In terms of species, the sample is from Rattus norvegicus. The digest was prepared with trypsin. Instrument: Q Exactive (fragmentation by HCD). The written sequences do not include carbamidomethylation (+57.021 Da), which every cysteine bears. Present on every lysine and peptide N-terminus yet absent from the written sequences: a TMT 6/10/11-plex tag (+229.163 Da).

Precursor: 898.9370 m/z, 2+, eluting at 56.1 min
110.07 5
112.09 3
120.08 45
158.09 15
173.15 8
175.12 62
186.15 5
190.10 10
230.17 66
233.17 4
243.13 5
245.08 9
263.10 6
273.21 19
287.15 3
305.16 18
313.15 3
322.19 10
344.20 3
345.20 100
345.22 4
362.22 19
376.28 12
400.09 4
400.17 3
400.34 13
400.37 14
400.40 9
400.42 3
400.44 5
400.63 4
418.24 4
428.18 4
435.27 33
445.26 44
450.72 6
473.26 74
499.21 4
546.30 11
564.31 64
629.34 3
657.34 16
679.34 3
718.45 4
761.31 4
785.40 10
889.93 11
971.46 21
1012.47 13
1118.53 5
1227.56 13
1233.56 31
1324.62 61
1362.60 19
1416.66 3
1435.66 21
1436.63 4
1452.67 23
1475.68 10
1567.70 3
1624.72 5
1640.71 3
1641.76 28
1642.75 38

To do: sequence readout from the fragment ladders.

With m/z 898.9370 and charge 2+, the precursor has a neutral mass of 1795.859 Da.

The y series is read from the C-terminus and starts from water plus a proton (19.018):
y1 175.12: +156.10 = R
y2 322.19: +147.07 = F
y3 435.27: +113.08 = L/I
y4 564.31: +129.04 = E
y5 679.34: +115.03 = D
y? 1012.47: +333.13 = a gap (could be F + W, or M(+15.99) + W, in either order)
y? 1227.56: +215.09 = a gap (could be N + T, or Q + S, in either order)
y? 1324.62: +97.06 = P
y? 1452.67: +128.05 = Q
The whole peptide (MH+) lies 344.20 above the last y ion, matching D with the terminal +229.16

In the b series, reading runs from the N-terminus and begins at a proton (1.007):
b1 345.20: +344.19 = D with the terminal +229.16
b2 473.26: +128.06 = Q
b4 657.34: +184.08 = a gap (could be P + S, in either order)
b5 785.40: +128.06 = Q
b? 971.46: +186.06 = a gap (could be W, or A + D, or E + G, in either order)
b? 1118.53: +147.07 = F
b? 1233.56: +115.03 = D
b? 1362.60: +129.04 = E
b? 1475.68: +113.08 = L/I
MH+ minus water minus the last b ion: 303.18 = a gap (could be F + R, in either order)

From b 657.34, y 1227.56 and the neutral mass: 87.03 = S

Reading, N- to C-terminus: DQPSQ<gap 186.06>FDELFR (unresolved stretches are given as masses). Read L as L or I.

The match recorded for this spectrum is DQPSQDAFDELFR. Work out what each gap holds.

186.06 Da is DA, whose residues add up to 186.064.
The whole peptide comes to 1795.858 Da, against 1795.859 measured.

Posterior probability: 99%
Peak annotations:
- 112.09: imm(R-NH3)
- 120.08: imm(F)
- 158.09: y1-NH3+
- 175.12: y1+
- 230.17: tag ion
- 243.13: int. EL
- 245.08: int. DE
- 263.10: int. FD
- 305.16: y2-NH3+
- 313.15: int. QPS
- 322.19: y2+
- 345.20: b1+
- 418.24: y3-NH3+
- 428.18: int. PSQD
- 435.27: y3+
- 445.26: a2+
- 473.26: b2+
- 499.21: int. PSQDA
- 546.30: y4-H2O+
- 564.31: y4+
- 629.34: a4+
- 657.34: b4+
- 679.34: y5+
- 785.40: b5+
- 889.93: prec-H2O++
- 971.46: b7+
- 1012.47: y8+
- 1118.53: b8+
- 1227.56: y10+
- 1233.56: b9+
- 1324.62: y11+
- 1362.60: b10+
- 1435.66: y12-NH3+
- 1452.67: y12+
- 1475.68: b11+